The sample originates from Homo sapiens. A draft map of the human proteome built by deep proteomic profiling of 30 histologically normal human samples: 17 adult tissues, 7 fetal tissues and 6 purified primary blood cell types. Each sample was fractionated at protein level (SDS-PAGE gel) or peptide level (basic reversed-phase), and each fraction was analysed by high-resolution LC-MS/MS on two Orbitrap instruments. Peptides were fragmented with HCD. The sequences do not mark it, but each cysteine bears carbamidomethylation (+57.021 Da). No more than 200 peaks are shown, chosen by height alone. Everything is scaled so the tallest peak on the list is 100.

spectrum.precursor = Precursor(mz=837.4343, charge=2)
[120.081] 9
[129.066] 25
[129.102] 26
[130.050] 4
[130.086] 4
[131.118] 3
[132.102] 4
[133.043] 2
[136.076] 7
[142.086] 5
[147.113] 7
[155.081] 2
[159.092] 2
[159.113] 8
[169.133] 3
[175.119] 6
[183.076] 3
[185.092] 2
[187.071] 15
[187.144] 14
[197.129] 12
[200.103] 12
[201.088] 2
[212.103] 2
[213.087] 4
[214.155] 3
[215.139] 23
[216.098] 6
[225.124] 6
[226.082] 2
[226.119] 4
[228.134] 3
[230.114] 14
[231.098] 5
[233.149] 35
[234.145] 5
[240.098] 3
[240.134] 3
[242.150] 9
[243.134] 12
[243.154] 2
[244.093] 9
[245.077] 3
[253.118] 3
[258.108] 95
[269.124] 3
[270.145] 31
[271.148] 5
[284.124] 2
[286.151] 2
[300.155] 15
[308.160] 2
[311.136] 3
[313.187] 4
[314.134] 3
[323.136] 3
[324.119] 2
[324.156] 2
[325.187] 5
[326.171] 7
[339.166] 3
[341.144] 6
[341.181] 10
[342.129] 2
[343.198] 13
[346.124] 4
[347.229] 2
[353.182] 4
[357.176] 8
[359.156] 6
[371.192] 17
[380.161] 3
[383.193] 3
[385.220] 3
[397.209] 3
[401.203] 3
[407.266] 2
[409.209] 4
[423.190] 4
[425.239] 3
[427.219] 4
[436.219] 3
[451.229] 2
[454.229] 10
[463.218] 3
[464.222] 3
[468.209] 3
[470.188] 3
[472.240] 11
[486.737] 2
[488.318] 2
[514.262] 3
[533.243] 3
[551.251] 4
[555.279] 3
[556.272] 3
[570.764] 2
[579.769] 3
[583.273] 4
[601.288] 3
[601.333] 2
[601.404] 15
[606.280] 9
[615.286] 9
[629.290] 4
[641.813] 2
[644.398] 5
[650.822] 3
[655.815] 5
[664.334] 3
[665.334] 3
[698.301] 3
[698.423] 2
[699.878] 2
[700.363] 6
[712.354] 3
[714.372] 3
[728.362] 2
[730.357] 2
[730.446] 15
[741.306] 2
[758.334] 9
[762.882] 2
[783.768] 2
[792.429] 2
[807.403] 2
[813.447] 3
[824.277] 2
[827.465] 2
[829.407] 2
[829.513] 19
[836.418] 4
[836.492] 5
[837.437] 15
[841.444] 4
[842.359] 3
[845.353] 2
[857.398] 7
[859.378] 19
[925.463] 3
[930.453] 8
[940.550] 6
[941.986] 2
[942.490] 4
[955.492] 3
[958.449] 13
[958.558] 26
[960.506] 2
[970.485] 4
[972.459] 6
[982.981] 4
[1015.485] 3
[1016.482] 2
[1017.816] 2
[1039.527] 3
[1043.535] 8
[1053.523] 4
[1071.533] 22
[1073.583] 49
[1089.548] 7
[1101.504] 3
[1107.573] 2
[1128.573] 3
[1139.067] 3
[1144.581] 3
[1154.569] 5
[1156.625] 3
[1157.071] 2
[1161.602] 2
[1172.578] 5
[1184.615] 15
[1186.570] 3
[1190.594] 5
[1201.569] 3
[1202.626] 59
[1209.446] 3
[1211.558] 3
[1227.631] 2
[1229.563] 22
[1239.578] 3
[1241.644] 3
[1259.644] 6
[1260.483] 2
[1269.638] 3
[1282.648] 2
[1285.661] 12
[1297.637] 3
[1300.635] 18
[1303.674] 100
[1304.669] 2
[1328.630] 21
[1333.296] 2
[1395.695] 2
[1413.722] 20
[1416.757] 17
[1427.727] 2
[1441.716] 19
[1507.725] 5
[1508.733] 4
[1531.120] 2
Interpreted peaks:
y1	132.102
y2	233.149
y5	601.404
y6	730.446
y7	829.513
y8	958.558
y9	1073.583
y10	1202.626
y11	1303.674
y12	1416.757
b2	129.066
b3	258.108
b4	371.192
b5	472.240
b6	601.288
b8	845.353
b11	1229.563
b11++	615.286
b12	1328.630
b13	1441.716
y2-H2O	215.139
y8-H2O	940.550
y10-H2O	1184.615
y11-H2O	1285.661
y12-H2O++	699.878
y12-NH3++	700.363
b3-H2O	240.098
b4-H2O	353.182
b5-H2O	454.229
b6-H2O	583.273
b7-H2O	698.301
b11-H2O	1211.558
b11-H2O++	606.280
b12-H2O++	655.815
b13-H2O++	712.354
b14-H2O++	762.882
a3	230.114
a4	343.198
a11	1201.569
a12	1300.635
a13	1413.722
prec++	837.437
GE internal	187.071
TE-H2O internal	213.087
EL-H2O internal	225.124
TE internal	231.098
EL internal	243.134
ED internal	245.077
ER internal	286.151
GEL internal	300.155
TED internal	346.124
VER internal	385.220
GELT internal	401.203
EVER internal	514.262
y11 13C	1304.669
Sequence: AGELTEDEVERVITI - secure, 99%
Mods: none; Elemental formula: C71H120N18O28; Monoisotopic mass: 1672.8519 Da; Backbone bonds with an ion: 13 of 14; From protein: Small ribosomal subunit protein uS13 (RPS18, P62269); Location: 56-70; Protein's organism: Homo sapiens; Measured neutral mass: 1672.854 Da; Residues whose order the peaks leave open: A1-G2